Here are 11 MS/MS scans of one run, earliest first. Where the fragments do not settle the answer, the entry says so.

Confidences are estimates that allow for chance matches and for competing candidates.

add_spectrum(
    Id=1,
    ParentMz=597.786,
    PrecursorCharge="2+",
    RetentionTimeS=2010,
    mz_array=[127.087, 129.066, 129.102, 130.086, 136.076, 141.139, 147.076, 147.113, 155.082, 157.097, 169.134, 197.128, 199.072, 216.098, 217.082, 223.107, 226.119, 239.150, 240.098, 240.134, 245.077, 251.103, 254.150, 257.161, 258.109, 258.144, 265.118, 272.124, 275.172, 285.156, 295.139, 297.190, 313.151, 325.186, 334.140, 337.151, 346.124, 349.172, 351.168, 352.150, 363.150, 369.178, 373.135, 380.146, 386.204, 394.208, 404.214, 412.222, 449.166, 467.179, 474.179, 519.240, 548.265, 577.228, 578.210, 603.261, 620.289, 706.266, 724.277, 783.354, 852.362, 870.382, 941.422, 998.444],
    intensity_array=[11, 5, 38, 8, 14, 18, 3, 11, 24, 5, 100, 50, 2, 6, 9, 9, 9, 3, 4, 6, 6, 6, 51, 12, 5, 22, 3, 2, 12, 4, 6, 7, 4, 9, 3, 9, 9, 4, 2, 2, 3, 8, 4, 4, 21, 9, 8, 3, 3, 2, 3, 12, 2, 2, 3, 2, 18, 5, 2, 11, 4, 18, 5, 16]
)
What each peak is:
| m/z | ion |
|---|---|
| 147.113 | y1 +K |
| 275.172 | y2 +Q |
| 404.214 | y3 +E |
| 519.240 | y4 +D |
| 620.289 | y5 +T |
| 783.354 | y6 +Y |
| 870.382 | y7 +S |
| 941.422 | y8 +A |
| 998.444 | y9 +G |
| 197.128 | b2 +(+26)-VA |
| 254.150 | b3 +G |
| 325.186 | b4 +A |
| 412.222 | b5 +S |
| 129.102 | y1-H2O |
| 130.086 | y1-NH3 |
| 257.161 | y2-H2O |
| 258.144 | y2-NH3 |
| 386.204 | y3-H2O |
| 603.261 | y5-NH3 |
| 394.208 | b5-H2O |
| 169.134 | a2 |
| 297.190 | a4 |
| 129.066 | int AG |
| 199.072 | int TD-H2O |
| 216.098 | int GAS |
| 217.082 | int TD |
| 223.107 | int SY-CO |
| 240.098 | int EQ-H2O |
| 245.077 | int DE |
| 251.103 | int SY |
| 258.109 | int EQ |
| 265.118 | int YT |
| 334.140 | int SYT-H2O |
| 346.124 | int TDE |
| 352.150 | int SYT |
| 373.135 | int DEQ |
| 380.146 | int YTD |
| 467.179 | int SYTD |
| 136.076 | immonium Y |
Putative IDs:
#1 (+26)-VAGASYTDEQK (90%)

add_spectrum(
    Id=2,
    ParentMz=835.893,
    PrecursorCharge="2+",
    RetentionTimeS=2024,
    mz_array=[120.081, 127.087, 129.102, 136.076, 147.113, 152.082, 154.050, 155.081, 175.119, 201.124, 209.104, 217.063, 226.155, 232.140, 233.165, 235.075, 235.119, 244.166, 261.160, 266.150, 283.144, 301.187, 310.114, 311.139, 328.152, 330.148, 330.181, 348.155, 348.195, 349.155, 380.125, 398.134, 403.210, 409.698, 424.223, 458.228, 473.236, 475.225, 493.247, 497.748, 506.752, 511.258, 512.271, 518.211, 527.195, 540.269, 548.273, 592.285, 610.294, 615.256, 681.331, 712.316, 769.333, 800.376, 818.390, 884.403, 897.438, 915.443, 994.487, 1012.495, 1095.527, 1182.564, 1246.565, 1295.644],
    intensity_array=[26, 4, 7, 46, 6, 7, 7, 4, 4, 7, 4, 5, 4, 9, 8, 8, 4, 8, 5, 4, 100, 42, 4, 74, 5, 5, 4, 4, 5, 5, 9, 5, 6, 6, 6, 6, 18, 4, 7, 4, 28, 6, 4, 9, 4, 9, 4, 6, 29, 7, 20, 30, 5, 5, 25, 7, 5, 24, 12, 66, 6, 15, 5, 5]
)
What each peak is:
| m/z | ion |
|---|---|
| 147.113 | y1 +K |
| 244.166 | y2 +P |
| 301.187 | y3 +G |
| 473.236 | y5 +GD |
| 610.294 | y6 +H |
| 681.331 | y7 +A |
| 818.390 | y8 +H |
| 409.698 | y8++ |
| 915.443 | y9 +P |
| 458.228 | y9++ |
| 1012.495 | y10 +P |
| 506.752 | y10++ |
| 1246.565 | y12 +SM(ox) |
| 311.139 | b2 +YF |
| 424.223 | b3 +I |
| 511.258 | b4 +S |
| 129.102 | y1-H2O |
| 226.155 | y2-H2O |
| 592.285 | y6-H2O |
| 800.376 | y8-H2O |
| 897.438 | y9-H2O |
| 994.487 | y10-H2O |
| 497.748 | y10-H2O++ |
| 1095.527 | y11-CH4SO |
| 1182.564 | y12-CH4SO |
| 1295.644 | y13-CH4SO |
| 493.247 | b4-H2O |
| 283.144 | a2 |
| 127.087 | int GP-CO |
| 155.081 | int GP |
| 201.124 | int IS |
| 209.104 | int HA |
| 217.063 | int SM(ox)-H2O |
| 233.165 | int FI-CO |
| 235.075 | int SM(ox) |
| 235.119 | int PH |
| 261.160 | int FI |
| 310.114 | int HGD |
| 403.210 | int PPHA |
| 540.269 | int PPHAH |
| 120.081 | immonium F |
| 136.076 | immonium Y |
Putative IDs:
#1 YFISM(ox)PPHAHGDGPK as its M+1 isotope (99%)

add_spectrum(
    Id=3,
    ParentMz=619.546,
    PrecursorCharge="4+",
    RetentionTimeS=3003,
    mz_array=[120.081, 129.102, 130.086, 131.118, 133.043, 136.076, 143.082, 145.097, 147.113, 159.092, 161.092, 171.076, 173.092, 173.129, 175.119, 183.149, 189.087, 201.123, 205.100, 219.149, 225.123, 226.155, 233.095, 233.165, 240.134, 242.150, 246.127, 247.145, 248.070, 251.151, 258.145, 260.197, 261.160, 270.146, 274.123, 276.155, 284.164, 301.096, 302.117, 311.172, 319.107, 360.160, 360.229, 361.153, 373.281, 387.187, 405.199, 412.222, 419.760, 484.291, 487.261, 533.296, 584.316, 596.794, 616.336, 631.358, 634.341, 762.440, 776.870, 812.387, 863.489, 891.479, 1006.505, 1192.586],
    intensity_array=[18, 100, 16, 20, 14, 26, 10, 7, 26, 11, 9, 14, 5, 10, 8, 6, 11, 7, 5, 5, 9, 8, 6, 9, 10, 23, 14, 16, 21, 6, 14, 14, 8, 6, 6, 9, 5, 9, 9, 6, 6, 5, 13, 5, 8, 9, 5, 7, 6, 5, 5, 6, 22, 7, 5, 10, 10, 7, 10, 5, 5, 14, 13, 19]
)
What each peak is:
| m/z | ion |
|---|---|
| 147.113 | y1 +K |
| 276.155 | y2 +E |
| 405.199 | y3 +E |
| 533.296 | y4 +K |
| 634.341 | y5 +T |
| 762.440 | y6 +K |
| 891.479 | y7 +E |
| 1006.505 | y8 +D |
| 1192.586 | y9 +W |
| 596.794 | y9++ |
| 776.870 | y12++ +SC(cam)I |
| 812.387 | y13++ +A |
| 242.150 | b2 +LQ |
| 129.102 | y1-H2O |
| 130.086 | y1-NH3 |
| 258.145 | y2-H2O |
| 387.187 | y3-H2O |
| 616.336 | y5-H2O |
| 225.123 | b2-NH3 |
| 311.172 | b3-H2O |
| 412.222 | b4-H2O |
| 301.096 | int ASC(cam)-H2O |
| 319.107 | int ASC(cam) |
| 361.153 | int SC(cam)I |
| 133.043 | immonium C(cam) |
| 159.092 | immonium W |
Putative IDs:
#1 LQSTMTSTASC(cam)IWDEKTKEEK as its M+2 isotope (99%)

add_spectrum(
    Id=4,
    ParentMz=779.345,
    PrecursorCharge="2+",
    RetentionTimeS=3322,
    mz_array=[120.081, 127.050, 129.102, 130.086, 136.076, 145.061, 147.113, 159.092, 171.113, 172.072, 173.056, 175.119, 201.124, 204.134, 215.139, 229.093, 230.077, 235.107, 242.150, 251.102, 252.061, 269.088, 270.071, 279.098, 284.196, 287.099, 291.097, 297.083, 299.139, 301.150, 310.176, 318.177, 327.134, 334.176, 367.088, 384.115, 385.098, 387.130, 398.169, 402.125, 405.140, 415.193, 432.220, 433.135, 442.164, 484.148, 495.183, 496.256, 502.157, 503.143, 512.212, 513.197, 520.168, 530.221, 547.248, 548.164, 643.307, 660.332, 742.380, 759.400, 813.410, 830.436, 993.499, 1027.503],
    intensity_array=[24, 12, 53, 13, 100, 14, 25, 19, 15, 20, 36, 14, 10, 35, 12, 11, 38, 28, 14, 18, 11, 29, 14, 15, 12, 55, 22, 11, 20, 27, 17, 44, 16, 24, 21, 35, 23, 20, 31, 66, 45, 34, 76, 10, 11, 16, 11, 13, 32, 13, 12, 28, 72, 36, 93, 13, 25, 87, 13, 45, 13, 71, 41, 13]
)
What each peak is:
| m/z | ion |
|---|---|
| 147.113 | y1 +K |
| 204.134 | y2 +G |
| 318.177 | y3 +N |
| 432.220 | y4 +N |
| 547.248 | y5 +D |
| 660.332 | y6 +I |
| 759.400 | y7 +V |
| 830.436 | y8 +A |
| 993.499 | y9 +Y |
| 173.056 | b2 +N(deam)G |
| 287.099 | b3 +N |
| 402.125 | b4 +D |
| 129.102 | y1-H2O |
| 130.086 | y1-NH3 |
| 301.150 | y3-NH3 |
| 415.193 | y4-NH3 |
| 530.221 | y5-NH3 |
| 643.307 | y6-NH3 |
| 742.380 | y7-NH3 |
| 813.410 | y8-NH3 |
| 269.088 | b3-H2O |
| 270.071 | b3-NH3 |
| 384.115 | b4-H2O |
| 385.098 | b4-NH3 |
| 548.164 | b5-NH3 |
| 145.061 | a2 |
| 171.113 | int AV |
| 172.072 | int GN |
| 229.093 | int NN |
| 230.077 | int ND |
| 235.107 | int YA |
| 251.102 | int DY-CO |
| 279.098 | int DY |
| 284.196 | int AVI |
| 299.139 | int YY-CO |
| 327.134 | int YY |
| 334.176 | int YAV |
| 398.169 | int YYA |
| 442.164 | int DYY |
| 513.197 | int DYYA |
| 136.076 | immonium Y |
Putative IDs:
#1 N(deam)GNDYYAVIDNNGK (75%)
#2 NGN(deam)DYYAVIDNNGK (20%)

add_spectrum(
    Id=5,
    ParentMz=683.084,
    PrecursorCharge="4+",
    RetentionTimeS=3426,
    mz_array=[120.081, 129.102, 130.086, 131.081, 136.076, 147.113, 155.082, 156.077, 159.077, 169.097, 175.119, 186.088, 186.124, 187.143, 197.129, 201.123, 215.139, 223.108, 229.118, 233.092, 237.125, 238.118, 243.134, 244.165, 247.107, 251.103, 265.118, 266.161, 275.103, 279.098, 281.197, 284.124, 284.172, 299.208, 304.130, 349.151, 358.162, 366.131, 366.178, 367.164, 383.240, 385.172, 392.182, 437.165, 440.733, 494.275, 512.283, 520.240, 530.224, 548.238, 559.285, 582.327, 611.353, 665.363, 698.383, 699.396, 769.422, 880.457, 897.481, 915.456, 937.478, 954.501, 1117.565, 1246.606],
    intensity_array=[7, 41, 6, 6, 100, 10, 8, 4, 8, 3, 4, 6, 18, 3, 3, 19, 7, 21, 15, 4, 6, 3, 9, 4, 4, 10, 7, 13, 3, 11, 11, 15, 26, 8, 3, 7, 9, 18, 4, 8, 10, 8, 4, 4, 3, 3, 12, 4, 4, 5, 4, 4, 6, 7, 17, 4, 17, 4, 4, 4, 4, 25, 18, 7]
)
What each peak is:
| m/z | ion |
|---|---|
| 147.113 | y1 +K |
| 284.172 | y2 +H |
| 383.240 | y3 +V |
| 512.283 | y4 +E |
| 611.353 | y5 +V |
| 698.383 | y6 +S |
| 769.422 | y7 +A |
| 897.481 | y8 +Q |
| 954.501 | y9 +G |
| 1117.565 | y10 +Y |
| 559.285 | y10++ |
| 1246.606 | y11 +E |
| 186.124 | b2 +GK |
| 299.208 | b3 +L |
| 582.327 | b6 +PGE |
| 129.102 | y1-H2O |
| 130.086 | y1-NH3 |
| 266.161 | y2-H2O |
| 494.275 | y4-H2O |
| 880.457 | y8-NH3 |
| 440.733 | y8-NH3++ |
| 937.478 | y9-NH3 |
| 169.097 | b2-NH3 |
| 281.197 | b3-H2O |
| 665.363 | b7-H2O |
| 915.456 | b9-H2O |
| 131.081 | int SA-CO |
| 155.082 | int PG |
| 159.077 | int SA |
| 186.088 | int GQ |
| 201.123 | int DL-CO |
| 215.139 | int LE-CO |
| 223.108 | int YS-CO |
| 229.118 | int DL |
| 233.092 | int YS-H2O |
| 237.125 | int TY-CO |
| 243.134 | int LE |
| 247.107 | int TY-H2O |
| 251.103 | int YS |
| 265.118 | int TY |
| 279.098 | int YD |
| 284.124 | int PGE |
| 349.151 | int YGQ |
| 358.162 | int DLE |
| 366.131 | int SYD |
| 366.178 | int EVH |
| 385.172 | int PGET |
| 392.182 | int YDL |
| 437.165 | int ASYD |
| 548.238 | int PGETY |
| 136.076 | immonium Y |
Putative IDs:
#1 GKLPGETYSASYDLEYGQASVEVHK as its M+1 isotope (99%)

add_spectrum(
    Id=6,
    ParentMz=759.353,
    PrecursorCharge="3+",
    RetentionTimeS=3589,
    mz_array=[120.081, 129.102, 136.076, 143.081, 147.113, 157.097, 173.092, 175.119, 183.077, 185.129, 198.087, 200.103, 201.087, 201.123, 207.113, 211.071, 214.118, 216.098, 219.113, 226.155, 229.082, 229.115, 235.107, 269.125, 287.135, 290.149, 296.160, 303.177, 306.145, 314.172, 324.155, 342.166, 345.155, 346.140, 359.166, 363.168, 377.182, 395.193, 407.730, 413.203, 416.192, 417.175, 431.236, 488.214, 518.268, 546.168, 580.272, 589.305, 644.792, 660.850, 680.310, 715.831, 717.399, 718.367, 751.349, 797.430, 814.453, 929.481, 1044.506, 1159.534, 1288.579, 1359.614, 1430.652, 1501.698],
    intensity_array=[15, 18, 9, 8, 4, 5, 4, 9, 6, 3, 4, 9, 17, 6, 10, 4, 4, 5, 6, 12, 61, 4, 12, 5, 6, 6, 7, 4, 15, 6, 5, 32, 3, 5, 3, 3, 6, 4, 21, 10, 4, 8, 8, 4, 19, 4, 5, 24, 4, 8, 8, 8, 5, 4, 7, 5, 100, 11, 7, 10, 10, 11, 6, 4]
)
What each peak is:
| m/z | ion |
|---|---|
| 175.119 | y1 +R |
| 303.177 | y3 +AG |
| 431.236 | y5 +GA |
| 518.268 | y6 +S |
| 589.305 | y7 +A |
| 717.399 | y8 +K |
| 814.453 | y9 +P |
| 407.730 | y9++ |
| 929.481 | y10 +D |
| 1044.506 | y11 +D |
| 1159.534 | y12 +D |
| 580.272 | y12++ |
| 1288.579 | y13 +E |
| 644.792 | y13++ |
| 1359.614 | y14 +A |
| 680.310 | y14++ |
| 1430.652 | y15 +A |
| 715.831 | y15++ |
| 1501.698 | y16 +A |
| 751.349 | y16++ |
| 229.082 | b2 +(ac)-AD |
| 342.166 | b3 +I |
| 413.203 | b4 +A |
| 797.430 | y9-NH3 |
| 211.071 | b2-H2O |
| 324.155 | b3-H2O |
| 395.193 | b4-H2O |
| 201.087 | a2 |
| 314.172 | a3 |
| 143.081 | int AA |
| 185.129 | int IA |
| 198.087 | int QS-H2O |
| 200.103 | int AQ |
| 207.113 | int SF-CO |
| 214.118 | int AAA |
| 216.098 | int QS |
| 219.113 | int FA |
| 226.155 | int PK |
| 235.107 | int SF |
| 269.125 | int AQS-H2O |
| 287.135 | int AQS |
| 290.149 | int FAA |
| 306.145 | int SFA |
| 345.155 | int QSF-H2O |
| 363.168 | int QSF |
| 377.182 | int SFAA |
| 120.081 | immonium F |
Putative IDs:
#1 (ac)-ADIAQSFAAAEDDDPKASGAAGR (85%)
#2 none of these (15%)

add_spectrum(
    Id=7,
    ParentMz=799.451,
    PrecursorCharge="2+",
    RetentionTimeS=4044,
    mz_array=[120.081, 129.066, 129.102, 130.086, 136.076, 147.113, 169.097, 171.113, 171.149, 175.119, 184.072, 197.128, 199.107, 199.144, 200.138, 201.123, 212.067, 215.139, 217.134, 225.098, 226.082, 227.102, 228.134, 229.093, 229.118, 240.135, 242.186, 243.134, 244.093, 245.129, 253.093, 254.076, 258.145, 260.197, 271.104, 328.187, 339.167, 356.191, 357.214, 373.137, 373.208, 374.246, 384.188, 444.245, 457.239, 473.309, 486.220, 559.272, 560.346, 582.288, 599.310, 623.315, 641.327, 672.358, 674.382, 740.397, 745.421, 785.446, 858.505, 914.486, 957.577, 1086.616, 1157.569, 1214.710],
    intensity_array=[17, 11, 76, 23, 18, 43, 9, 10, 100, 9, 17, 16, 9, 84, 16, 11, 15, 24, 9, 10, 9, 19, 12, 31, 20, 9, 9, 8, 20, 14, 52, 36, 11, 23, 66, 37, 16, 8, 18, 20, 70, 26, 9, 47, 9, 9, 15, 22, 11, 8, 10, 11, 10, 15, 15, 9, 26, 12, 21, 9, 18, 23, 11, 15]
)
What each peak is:
| m/z | ion |
|---|---|
| 147.113 | y1 +K |
| 260.197 | y2 +L |
| 473.309 | y4 +VN |
| 560.346 | y5 +S |
| 674.382 | y6 +N |
| 745.421 | y7 +A |
| 858.505 | y8 +I |
| 957.577 | y9 +V |
| 1086.616 | y10 +E |
| 1214.710 | y11 +K |
| 271.104 | b2 +(ac)-NN |
| 384.188 | b3 +I |
| 641.327 | b5 +KE |
| 740.397 | b6 +V |
| 129.102 | y1-H2O |
| 130.086 | y1-NH3 |
| 242.186 | y2-H2O |
| 357.214 | y3-NH3 |
| 253.093 | b2-H2O |
| 254.076 | b2-NH3 |
| 623.315 | b5-H2O |
| 129.066 | a1 |
| 356.191 | a3 |
Putative IDs:
#1 (ac)-NNIKEVIANSVNLK (85%)
#2 none of these (15%)

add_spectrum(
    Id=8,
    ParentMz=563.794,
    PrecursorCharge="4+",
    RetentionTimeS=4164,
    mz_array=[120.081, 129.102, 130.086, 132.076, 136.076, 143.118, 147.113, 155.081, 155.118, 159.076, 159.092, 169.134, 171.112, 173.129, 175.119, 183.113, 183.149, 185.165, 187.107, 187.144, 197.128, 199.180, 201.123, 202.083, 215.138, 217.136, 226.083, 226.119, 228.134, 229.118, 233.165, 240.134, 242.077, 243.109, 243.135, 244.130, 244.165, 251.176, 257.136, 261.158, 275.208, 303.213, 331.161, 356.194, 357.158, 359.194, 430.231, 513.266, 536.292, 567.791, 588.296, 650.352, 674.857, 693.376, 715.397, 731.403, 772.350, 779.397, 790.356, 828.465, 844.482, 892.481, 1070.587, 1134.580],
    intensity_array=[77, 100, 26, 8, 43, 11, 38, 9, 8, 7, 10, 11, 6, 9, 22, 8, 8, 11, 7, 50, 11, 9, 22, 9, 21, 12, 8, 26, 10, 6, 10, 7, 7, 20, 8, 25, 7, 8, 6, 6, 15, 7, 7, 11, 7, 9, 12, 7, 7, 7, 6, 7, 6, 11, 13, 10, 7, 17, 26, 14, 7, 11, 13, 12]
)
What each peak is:
| m/z | ion |
|---|---|
| 147.113 | y1 +K |
| 275.208 | y2 +K |
| 261.158 | y4++ +M(ox)V |
| 650.352 | y5 +E |
| 779.397 | y6 +E |
| 892.481 | y7 +I |
| 1134.580 | y9 +NQ |
| 567.791 | y9++ |
| 674.857 | y11++ +TI |
| 731.403 | y12++ +L |
| 244.130 | b2 +KD |
| 331.161 | b3 +S |
| 430.231 | b4 +V |
| 588.296 | b6 +TG |
| 790.356 | b8 +SD |
| 129.102 | y1-H2O |
| 130.086 | y1-NH3 |
| 715.397 | y6-CH4SO |
| 1070.587 | y9-CH4SO |
| 226.119 | b2-H2O |
| 513.266 | b5-H2O |
| 257.136 | b5-H2O++ |
| 772.350 | b8-H2O |
| 356.194 | int INQ |
Putative IDs:
#1 KDSVTGSDLTINQIEEM(ox)VKK as its M+1 isotope (99%)

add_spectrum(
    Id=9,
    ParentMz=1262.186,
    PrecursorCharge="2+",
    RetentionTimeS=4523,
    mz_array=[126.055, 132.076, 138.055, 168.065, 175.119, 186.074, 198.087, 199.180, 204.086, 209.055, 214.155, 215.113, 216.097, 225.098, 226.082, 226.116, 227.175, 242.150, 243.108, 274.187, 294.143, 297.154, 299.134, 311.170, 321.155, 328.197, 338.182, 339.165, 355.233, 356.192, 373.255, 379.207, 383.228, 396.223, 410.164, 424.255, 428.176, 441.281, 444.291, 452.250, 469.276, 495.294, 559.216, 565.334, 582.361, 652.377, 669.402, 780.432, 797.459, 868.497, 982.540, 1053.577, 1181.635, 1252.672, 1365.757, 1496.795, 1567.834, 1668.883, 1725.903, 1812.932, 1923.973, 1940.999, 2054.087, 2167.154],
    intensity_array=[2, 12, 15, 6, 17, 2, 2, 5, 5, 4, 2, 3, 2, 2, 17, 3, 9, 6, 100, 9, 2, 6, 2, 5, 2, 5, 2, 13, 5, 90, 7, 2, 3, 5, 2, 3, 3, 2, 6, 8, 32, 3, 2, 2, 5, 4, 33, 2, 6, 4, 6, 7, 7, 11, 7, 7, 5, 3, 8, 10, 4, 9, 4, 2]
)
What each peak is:
| m/z | ion |
|---|---|
| 175.119 | y1 +R |
| 274.187 | y2 +V |
| 373.255 | y3 +V |
| 444.291 | y4 +A |
| 669.402 | y6 +PQ |
| 868.497 | y8 +AQ |
| 982.540 | y9 +N |
| 1053.577 | y10 +A |
| 1181.635 | y11 +Q |
| 1252.672 | y12 +A |
| 1365.757 | y13 +L |
| 1496.795 | y14 +M |
| 1567.834 | y15 +A |
| 1668.883 | y16 +T |
| 1812.932 | y18 +SG |
| 1940.999 | y19 +Q |
| 2054.087 | y20 +I |
| 2167.154 | y21 +L |
| 243.108 | b2 +NQ |
| 356.192 | b3 +I |
| 469.276 | b4 +L |
| 582.361 | b5 +I |
| 1725.903 | b17 |
| 652.377 | y6-NH3 |
| 1923.973 | y19-NH3 |
| 225.098 | b2-H2O |
| 226.082 | b2-NH3 |
| 338.182 | b3-H2O |
| 339.165 | b3-NH3 |
| 452.250 | b4-NH3 |
| 565.334 | b5-NH3 |
| 215.113 | a2 |
| 328.197 | a3 |
| 441.281 | a4 |
| 198.087 | int QS-H2O |
| 199.180 | int IL-CO |
| 214.155 | int QI-CO |
| 216.097 | int QS |
| 226.116 | int QP |
| 227.175 | int IL |
| 242.150 | int QI |
| 297.154 | int AQP |
| 355.233 | int QIL |
| 396.223 | int PQAV |
| 495.294 | int PQAVV |
Putative IDs:
#1 NQILIQSGTAMLAQANAQPQAVVR as its M+1 isotope (99%)

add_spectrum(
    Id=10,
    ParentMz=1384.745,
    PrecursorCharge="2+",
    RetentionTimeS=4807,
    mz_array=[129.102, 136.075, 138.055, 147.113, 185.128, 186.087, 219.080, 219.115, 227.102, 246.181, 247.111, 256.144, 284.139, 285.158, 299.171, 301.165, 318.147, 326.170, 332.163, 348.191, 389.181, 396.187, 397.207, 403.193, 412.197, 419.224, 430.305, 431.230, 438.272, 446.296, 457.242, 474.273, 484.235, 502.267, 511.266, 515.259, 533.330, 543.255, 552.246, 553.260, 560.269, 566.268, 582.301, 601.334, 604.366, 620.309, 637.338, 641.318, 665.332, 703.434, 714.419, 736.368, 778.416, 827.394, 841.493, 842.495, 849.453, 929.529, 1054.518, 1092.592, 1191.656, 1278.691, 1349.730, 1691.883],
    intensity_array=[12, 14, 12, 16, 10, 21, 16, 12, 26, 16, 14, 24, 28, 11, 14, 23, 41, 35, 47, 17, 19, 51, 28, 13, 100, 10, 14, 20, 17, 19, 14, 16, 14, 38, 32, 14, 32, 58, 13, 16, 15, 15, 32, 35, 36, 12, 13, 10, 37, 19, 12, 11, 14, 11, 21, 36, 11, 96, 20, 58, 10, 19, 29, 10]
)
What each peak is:
| m/z | ion |
|---|---|
| 147.113 | y1 +K |
| 246.181 | y2 +V |
| 446.296 | y4 +SI |
| 533.330 | y5 +S |
| 604.366 | y6 +A |
| 703.434 | y7 +V |
| 929.529 | y9 +PE |
| 1092.592 | y10 +Y |
| 1191.656 | y11 +V |
| 1278.691 | y12 +S |
| 1349.730 | y13 +A |
| 1691.883 | y16 +DQV |
| 185.128 | b2 +LA |
| 332.163 | b3 +M(ox) |
| 431.230 | b4 +V |
| 502.267 | b5 +A |
| 665.332 | b6 +Y |
| 778.416 | b7 +L |
| 849.453 | b8 +A |
| 129.102 | y1-H2O |
| 438.272 | b5-CH4SO |
| 601.334 | b6-CH4SO |
| 714.419 | b7-CH4SO |
| 474.273 | a5 |
| 637.338 | a6 |
| 299.171 | int LAN |
| 318.147 | int AM(ox)V |
| 326.170 | int PEV |
| 348.191 | int AYL |
| 397.207 | int PEVA |
| 136.075 | immonium Y |
Putative IDs:
#1 LAM(ox)VAYLANLDQVASVYPEVASSIVK as its M+1 isotope (85%)
#2 none of these (15%)

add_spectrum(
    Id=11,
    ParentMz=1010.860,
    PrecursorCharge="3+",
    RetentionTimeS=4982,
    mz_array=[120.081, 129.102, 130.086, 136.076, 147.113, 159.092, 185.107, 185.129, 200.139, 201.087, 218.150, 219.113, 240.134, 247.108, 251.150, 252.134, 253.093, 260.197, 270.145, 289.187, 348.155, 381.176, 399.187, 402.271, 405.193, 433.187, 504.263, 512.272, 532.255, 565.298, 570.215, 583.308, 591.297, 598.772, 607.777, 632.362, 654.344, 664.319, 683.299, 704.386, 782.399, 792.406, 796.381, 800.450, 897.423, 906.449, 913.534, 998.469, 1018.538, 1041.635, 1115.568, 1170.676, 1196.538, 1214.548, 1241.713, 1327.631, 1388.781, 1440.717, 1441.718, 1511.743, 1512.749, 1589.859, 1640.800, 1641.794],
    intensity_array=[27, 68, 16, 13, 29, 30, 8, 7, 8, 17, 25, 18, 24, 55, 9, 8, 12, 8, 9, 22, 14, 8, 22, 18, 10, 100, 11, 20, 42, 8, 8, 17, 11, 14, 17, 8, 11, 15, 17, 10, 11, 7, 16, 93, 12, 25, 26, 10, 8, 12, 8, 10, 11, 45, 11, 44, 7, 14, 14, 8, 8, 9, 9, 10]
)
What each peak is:
| m/z | ion |
|---|---|
| 147.113 | y1 +K |
| 260.197 | y2 +I |
| 504.263 | y4 +ED |
| 591.297 | y5 +S |
| 704.386 | y6 +L |
| 1018.538 | y9 +SQV |
| 792.406 | b6 |
| 906.449 | b7 +N |
| 129.102 | y1-H2O |
| 130.086 | y1-NH3 |
| 185.107 | b3-H2O++ |
| 120.081 | immonium F |
| 136.076 | immonium Y |
Putative IDs:
#1 MRVEYINPFSEAAYNILSQVLSEDIK as its M+1 isotope (80%)
#2 MRVEYINPFSEAAYN(deam)ILSQVLSEDIK (10%)

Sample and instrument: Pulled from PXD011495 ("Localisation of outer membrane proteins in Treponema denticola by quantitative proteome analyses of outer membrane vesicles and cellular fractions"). In terms of species, the sample is from Treponema denticola ATCC 35405. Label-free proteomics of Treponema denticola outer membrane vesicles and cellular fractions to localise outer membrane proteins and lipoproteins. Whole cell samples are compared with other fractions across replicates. Proteolysis was carried out with trypsin. Note that the instrument was Q Exactive.